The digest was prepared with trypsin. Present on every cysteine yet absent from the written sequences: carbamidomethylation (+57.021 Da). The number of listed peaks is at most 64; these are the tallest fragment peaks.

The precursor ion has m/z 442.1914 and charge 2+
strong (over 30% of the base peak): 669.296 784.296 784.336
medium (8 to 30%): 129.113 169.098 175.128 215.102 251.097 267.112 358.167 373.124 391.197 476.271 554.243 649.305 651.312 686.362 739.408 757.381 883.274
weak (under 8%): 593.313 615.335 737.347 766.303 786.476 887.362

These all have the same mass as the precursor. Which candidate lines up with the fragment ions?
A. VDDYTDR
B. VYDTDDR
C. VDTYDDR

Candidate A.

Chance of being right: 0.99
Explained peaks: 391.20 [y3], 554.24 [y4], 669.30 [y5], 784.30 [y6], 215.10 [b2], 766.30 [y6-H2O], 129.11 [R immonium]